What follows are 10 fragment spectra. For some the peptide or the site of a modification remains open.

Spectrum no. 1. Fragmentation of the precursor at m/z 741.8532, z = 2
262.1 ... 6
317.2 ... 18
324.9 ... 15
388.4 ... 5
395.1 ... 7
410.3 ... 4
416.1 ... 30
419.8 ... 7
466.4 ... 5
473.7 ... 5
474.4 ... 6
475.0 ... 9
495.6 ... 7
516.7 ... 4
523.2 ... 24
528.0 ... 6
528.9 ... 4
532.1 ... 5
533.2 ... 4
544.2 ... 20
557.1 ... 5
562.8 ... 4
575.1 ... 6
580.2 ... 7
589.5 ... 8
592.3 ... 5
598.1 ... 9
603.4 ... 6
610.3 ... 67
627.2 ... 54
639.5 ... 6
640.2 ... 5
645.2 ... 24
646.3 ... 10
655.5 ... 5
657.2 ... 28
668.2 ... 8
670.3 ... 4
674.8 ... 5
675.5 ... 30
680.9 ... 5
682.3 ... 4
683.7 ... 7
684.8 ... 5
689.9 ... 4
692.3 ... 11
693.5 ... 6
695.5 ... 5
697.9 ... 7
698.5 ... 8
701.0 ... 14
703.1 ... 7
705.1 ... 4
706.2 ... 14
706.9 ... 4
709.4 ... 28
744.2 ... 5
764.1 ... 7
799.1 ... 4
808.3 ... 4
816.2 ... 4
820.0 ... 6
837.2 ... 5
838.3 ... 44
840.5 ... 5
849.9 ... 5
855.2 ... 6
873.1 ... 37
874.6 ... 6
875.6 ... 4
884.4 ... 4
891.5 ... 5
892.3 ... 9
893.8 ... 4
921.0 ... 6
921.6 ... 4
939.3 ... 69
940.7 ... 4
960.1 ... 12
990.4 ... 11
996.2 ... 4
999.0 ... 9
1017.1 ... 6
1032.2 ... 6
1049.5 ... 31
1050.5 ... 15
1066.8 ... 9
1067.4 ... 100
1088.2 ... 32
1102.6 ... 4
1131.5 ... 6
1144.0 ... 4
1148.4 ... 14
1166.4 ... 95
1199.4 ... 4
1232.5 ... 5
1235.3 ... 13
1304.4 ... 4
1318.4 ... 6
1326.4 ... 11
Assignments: {"395.1": "y3", "523.2": "y5", "610.3": "y6", "838.3": "y8", "939.3": "y9", "1067.4": "y10", "1166.4": "y11", "1326.4": "y12", "317.2": "b2", "416.1": "b3", "544.2": "b4", "645.2": "b5", "1148.4": "y11-H2O", "627.2": "b5-H2O", "1318.4": "b12-H2O", "646.3": "b5 iso1"}
Sequence: (+57.02)-VC(+57.02)VQTVESGAM(+15.99)TK (0.90)

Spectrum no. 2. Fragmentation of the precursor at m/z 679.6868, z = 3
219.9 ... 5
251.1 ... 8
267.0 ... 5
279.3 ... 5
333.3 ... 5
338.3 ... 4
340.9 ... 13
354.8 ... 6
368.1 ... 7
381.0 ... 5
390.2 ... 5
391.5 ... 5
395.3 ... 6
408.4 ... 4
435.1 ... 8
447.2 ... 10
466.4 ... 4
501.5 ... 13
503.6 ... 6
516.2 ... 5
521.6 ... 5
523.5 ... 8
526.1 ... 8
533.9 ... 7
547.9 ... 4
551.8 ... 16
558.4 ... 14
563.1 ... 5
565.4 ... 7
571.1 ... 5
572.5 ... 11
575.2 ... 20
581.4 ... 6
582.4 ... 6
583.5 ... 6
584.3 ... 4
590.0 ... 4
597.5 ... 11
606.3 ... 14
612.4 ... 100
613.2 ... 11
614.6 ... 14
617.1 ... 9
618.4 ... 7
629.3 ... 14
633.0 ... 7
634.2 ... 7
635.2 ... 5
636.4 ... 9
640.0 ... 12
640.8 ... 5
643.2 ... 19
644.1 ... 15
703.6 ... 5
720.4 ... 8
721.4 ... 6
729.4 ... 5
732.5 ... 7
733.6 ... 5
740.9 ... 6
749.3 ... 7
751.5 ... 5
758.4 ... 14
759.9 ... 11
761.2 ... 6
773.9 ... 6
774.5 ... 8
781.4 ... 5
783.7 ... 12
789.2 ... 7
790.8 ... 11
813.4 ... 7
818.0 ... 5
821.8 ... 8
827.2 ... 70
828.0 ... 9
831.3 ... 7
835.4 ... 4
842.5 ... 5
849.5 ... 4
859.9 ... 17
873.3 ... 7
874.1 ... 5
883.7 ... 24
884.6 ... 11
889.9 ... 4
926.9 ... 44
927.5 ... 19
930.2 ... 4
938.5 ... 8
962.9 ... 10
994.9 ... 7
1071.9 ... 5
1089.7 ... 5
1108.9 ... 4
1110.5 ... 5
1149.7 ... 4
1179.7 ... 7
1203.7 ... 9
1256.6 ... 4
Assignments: {"338.3": "y2", "501.5": "y3", "572.5": "y4", "758.4": "y5", "606.3": "y9++", "783.7": "y12++", "827.2": "y13++", "551.8": "y13+++", "883.7": "y14++", "926.9": "y15++", "962.9": "y16++", "597.5": "y9-H2O++"}
Sequence: LASLSEKPPAID(+57.02)WAYYR (0.35)

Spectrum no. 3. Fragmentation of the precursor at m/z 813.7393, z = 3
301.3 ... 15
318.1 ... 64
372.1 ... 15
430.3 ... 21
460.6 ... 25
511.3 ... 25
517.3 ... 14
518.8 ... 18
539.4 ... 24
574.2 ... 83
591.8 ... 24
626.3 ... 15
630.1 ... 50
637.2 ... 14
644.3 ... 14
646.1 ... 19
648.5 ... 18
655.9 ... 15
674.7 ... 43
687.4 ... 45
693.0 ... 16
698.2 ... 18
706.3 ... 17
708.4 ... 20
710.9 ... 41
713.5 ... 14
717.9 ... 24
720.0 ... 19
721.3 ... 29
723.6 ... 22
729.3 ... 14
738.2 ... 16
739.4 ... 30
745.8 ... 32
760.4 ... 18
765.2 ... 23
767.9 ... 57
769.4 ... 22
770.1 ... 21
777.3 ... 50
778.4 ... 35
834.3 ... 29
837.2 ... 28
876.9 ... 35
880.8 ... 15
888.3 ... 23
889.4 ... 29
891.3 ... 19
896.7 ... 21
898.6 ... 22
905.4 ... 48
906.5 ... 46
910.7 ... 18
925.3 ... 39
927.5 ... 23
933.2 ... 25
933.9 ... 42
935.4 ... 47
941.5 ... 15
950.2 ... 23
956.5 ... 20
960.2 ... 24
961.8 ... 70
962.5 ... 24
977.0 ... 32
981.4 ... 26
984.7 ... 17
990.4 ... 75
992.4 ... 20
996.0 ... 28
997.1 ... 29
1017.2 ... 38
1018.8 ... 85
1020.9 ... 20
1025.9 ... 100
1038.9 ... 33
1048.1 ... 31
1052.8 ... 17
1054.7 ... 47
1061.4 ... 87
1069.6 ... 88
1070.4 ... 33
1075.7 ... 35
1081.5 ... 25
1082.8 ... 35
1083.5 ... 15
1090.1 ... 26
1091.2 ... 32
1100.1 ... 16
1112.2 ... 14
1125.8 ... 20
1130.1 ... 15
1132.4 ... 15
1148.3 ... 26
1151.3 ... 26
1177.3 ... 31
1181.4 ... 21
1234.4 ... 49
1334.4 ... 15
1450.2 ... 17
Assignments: none made
Sequence: none found

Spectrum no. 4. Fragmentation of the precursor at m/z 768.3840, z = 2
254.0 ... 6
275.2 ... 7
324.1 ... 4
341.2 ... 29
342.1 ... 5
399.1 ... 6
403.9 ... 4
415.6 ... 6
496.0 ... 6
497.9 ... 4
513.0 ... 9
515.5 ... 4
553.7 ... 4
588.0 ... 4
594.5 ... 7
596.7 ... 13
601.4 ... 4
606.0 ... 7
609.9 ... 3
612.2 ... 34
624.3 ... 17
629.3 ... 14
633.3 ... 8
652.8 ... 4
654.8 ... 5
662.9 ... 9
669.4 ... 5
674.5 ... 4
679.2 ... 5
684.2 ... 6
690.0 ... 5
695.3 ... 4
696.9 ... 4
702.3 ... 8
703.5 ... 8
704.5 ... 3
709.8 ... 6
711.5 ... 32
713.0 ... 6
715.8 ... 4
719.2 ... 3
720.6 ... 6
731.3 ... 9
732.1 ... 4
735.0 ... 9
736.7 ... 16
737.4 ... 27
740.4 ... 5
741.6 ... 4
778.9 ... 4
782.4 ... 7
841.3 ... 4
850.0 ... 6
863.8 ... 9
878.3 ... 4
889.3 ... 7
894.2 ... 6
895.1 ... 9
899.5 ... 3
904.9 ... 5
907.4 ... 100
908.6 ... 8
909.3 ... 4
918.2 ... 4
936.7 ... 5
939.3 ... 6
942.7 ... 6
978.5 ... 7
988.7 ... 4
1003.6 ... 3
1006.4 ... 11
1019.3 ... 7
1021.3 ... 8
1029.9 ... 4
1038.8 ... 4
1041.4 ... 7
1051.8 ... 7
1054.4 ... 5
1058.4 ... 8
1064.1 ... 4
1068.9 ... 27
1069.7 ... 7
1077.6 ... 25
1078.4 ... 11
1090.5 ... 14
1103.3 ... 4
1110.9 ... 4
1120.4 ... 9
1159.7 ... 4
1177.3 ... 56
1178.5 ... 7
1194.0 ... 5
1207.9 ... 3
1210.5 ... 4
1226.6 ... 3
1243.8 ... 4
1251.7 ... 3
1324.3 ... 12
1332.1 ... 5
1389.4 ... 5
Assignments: {"275.2": "y3", "624.3": "y6", "737.4": "y7", "907.4": "y9", "1006.4": "y10", "1120.4": "y11", "1177.3": "y12", "1324.3": "y13", "662.9": "y13++", "711.5": "y14++", "629.3": "b6", "719.2": "y7-H2O", "889.3": "y9-H2O", "702.3": "y14-H2O++", "341.2": "b3-H2O", "399.1": "b4-NH3", "513.0": "b5-NH3", "612.2": "b6-NH3", "782.4": "b8-NH3", "1058.4": "b10-NH3", "1178.5": "y12 iso1"}
Sequence: NPFGNVGLLM(+31.99)GEAGK (0.90)

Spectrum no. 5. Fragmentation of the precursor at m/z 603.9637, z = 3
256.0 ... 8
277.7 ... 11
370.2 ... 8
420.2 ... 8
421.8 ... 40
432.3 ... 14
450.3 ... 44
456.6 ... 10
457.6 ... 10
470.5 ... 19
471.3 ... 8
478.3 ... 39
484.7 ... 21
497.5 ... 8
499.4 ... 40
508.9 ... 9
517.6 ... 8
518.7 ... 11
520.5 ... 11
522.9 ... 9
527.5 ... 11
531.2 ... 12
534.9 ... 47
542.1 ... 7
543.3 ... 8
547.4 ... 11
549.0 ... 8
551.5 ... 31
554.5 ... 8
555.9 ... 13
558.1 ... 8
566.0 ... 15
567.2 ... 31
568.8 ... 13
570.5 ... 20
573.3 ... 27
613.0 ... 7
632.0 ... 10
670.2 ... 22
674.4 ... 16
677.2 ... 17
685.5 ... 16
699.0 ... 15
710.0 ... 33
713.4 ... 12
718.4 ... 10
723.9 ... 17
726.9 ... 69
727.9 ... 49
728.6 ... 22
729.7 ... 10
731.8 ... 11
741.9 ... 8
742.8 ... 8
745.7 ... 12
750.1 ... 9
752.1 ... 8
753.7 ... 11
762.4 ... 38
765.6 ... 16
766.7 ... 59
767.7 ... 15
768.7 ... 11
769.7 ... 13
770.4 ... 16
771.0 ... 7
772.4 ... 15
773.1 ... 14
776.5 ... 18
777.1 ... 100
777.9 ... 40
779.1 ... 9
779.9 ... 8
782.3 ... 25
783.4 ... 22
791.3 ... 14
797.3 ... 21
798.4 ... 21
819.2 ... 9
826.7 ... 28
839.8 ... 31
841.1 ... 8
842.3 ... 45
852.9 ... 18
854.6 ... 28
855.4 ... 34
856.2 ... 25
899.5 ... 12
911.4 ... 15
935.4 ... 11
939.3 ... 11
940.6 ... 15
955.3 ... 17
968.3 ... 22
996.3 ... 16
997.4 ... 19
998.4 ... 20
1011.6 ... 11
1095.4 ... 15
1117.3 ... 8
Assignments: {"842.3": "y7", "421.8": "y7++", "534.9": "y9++", "762.4": "y13++", "613.0": "b6", "420.2": "b8++", "968.3": "b9", "484.7": "b9++", "782.3": "b14++", "839.8": "b15++"}
Sequence: (+57.02)-GGDPTKEPEPVVHYDI (0.65)

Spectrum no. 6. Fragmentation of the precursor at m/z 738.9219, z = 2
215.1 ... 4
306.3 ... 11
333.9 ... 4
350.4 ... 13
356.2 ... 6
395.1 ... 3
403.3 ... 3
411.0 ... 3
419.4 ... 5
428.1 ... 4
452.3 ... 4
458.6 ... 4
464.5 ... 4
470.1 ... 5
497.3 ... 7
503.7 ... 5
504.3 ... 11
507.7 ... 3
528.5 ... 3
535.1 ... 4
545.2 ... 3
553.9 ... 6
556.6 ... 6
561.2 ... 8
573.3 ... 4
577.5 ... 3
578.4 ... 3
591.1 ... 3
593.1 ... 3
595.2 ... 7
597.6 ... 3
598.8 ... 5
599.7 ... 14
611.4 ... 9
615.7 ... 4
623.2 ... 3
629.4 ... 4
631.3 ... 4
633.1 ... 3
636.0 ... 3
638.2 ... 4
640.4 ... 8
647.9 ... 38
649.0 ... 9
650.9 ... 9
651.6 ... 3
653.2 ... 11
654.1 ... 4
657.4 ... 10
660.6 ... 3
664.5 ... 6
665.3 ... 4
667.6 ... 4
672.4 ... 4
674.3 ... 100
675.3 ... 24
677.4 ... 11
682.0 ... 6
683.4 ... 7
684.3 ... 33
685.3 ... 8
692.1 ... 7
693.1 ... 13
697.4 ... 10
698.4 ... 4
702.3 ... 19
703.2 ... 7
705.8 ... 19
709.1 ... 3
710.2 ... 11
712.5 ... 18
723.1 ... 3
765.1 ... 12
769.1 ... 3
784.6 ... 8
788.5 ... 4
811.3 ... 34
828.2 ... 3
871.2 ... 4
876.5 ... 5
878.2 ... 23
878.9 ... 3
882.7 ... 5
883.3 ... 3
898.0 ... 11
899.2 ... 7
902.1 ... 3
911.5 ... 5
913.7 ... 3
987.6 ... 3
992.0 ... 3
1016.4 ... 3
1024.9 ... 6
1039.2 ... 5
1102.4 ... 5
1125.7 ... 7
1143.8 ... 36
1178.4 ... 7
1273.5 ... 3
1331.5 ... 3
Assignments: {"712.5": "y6", "811.3": "y7", "1143.8": "y10", "595.2": "b4", "765.1": "b6", "878.2": "b7", "306.3": "a2", "638.2": "a5"}
Sequence: (+57.02)-YLC(+57.02)TAVLPLLTR (0.35)

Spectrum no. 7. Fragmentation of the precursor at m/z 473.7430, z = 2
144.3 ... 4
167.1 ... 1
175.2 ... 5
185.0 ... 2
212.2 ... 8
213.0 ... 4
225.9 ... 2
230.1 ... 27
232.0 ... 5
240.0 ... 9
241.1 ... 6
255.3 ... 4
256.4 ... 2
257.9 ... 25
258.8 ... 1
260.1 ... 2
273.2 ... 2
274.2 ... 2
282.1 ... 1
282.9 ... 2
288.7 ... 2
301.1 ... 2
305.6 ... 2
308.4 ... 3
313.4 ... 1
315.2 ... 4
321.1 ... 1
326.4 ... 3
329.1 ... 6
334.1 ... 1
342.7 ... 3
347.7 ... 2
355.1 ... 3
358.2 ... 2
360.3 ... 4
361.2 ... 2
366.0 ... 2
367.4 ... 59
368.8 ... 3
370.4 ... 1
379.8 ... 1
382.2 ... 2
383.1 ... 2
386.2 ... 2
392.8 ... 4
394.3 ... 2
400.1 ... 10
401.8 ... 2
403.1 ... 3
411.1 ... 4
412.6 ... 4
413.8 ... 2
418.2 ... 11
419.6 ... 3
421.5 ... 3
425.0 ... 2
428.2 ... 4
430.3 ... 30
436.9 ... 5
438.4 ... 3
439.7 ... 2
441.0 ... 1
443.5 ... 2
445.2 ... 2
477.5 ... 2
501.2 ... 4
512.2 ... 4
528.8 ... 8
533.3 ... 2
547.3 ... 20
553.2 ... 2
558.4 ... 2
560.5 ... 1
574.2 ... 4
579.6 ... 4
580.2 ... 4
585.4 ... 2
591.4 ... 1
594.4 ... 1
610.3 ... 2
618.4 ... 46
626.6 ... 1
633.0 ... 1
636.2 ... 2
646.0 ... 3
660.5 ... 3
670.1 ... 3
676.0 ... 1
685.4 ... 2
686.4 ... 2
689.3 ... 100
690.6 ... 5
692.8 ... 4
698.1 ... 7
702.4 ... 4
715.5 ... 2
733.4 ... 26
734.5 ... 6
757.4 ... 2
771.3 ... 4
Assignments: {"175.2": "y1", "232.0": "y2", "418.2": "y3", "547.3": "y4", "618.4": "y5", "689.3": "y6", "257.9": "b2", "329.1": "b3", "240.0": "b2-H2O", "230.1": "a2", "400.1": "b4 or y3-H2O"}
Sequence: (+57.02)-SLAAEWGR (0.55)

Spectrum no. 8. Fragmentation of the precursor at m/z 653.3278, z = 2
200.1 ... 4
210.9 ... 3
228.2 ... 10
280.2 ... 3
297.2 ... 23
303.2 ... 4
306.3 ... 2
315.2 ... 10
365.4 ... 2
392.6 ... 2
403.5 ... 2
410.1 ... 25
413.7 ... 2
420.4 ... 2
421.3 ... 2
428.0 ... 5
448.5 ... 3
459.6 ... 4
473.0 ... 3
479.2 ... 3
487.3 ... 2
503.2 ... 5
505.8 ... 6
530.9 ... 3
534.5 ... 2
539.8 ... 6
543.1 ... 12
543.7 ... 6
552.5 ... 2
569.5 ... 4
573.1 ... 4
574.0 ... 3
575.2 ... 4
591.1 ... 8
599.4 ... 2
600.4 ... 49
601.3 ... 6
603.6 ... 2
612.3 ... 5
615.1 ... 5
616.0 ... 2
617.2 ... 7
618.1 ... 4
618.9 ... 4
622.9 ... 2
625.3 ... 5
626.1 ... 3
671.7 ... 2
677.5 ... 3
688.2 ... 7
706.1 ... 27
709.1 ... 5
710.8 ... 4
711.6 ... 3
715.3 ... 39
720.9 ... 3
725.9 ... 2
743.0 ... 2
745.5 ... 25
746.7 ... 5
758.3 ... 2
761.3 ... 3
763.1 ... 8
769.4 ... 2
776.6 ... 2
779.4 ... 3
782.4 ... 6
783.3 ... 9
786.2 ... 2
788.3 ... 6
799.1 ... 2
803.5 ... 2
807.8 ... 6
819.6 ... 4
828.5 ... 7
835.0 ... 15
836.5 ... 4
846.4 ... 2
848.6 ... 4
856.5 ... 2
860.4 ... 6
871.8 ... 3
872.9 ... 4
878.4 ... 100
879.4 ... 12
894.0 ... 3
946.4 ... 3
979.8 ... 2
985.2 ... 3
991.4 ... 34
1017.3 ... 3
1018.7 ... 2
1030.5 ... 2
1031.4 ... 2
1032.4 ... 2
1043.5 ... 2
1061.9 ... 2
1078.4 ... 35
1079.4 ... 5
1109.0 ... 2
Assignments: {"303.2": "y2", "543.1": "y4", "600.4": "y5", "715.3": "y6", "878.4": "y7", "991.4": "y8", "1078.4": "y9", "228.2": "b2", "315.2": "b3", "591.1": "b5", "706.1": "b6", "297.2": "b3-H2O", "410.1": "b4-H2O", "200.1": "a2", "601.3": "y5 iso1", "879.4": "y7 iso1", "1079.4": "y9 iso1"}
Sequence: NLSIYDGPE(+14.02)QR (0.80)

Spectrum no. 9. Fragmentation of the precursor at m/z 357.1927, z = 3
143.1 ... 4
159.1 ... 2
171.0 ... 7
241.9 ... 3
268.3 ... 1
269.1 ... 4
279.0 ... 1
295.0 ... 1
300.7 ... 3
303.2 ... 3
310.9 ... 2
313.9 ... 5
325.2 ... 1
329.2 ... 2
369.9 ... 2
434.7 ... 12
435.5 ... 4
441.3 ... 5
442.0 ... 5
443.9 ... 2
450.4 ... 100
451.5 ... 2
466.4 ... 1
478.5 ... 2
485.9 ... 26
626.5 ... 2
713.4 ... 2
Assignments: {"313.9": "y5++", "713.4": "y6", "450.4": "y7++", "300.7": "y7+++", "485.9": "y8++", "171.0": "b2", "441.3": "y7-H2O++", "143.1": "a2"}
Sequence: VAWSGSH(+57.02)IR (0.70)

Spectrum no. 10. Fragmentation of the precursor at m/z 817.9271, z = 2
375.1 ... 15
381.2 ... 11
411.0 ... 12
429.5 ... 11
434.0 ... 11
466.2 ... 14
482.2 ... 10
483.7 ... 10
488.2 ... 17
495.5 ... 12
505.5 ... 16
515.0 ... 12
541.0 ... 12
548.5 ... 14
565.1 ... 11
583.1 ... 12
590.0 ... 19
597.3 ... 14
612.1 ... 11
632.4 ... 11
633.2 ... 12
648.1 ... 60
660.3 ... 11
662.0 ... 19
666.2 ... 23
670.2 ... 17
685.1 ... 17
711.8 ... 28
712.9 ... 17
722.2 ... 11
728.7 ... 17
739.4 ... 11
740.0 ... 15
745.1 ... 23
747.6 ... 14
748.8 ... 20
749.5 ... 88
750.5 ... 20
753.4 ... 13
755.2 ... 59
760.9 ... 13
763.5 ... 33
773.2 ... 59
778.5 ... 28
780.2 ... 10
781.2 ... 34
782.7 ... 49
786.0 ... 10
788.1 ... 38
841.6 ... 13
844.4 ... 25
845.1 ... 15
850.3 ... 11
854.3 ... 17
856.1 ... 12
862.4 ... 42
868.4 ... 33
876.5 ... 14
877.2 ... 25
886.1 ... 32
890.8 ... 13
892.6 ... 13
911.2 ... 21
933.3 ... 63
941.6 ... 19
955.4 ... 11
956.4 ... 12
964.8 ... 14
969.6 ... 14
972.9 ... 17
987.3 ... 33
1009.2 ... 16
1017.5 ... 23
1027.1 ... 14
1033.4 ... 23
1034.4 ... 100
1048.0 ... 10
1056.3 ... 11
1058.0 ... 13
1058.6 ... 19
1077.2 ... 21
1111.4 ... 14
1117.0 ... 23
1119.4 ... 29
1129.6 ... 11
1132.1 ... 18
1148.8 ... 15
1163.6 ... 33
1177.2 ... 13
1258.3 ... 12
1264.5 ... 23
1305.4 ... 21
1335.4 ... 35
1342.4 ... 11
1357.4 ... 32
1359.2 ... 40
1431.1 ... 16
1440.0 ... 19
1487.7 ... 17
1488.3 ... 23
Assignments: {"375.1": "y3", "488.2": "y4", "648.1": "y5", "749.5": "y6", "862.4": "y7", "933.3": "y8", "1034.4": "y9", "1163.6": "y10", "1264.5": "y11", "1335.4": "y12", "773.2": "b8", "886.1": "b9", "987.3": "b10", "583.1": "b6-H2O", "755.2": "b8-H2O", "750.5": "y6 iso1"}
Sequence: VGE(+14.02)ATETALTC(+57.02)LVEK (0.85)

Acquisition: The sample under study is from Mus musculus. The study maps proteins that bind the cardiac ryanodine receptor RyR2 in mouse ventricles and asks how phosphorylation at serine 2814 changes these interactions. Wild-type ventricular lysates were pulled down with anti-RyR2 antibody, IgG isotype control or beads only. Parallel anti-RyR2 pull-downs were done from wild-type, S2814A (non-phosphorylatable) and S2814D (phosphomimetic) knock-in mice. Ventricular lysates immunoprecipitated (anti-RyR2, IgG or beads only) on Protein G agarose, SDS-PAGE, lanes cut into 10 slices, in-gel digestion; nanoLC-MS/MS on LTQ Orbitrap Discovery; MaxQuant LFQ and Proteome Discoverer PSM counts. The sample was digested using trypsin. The instrument was LTQ Orbitrap Discovery, and the fragmentation method was CID. MS2 resolution: low (0.5 m/z tolerance).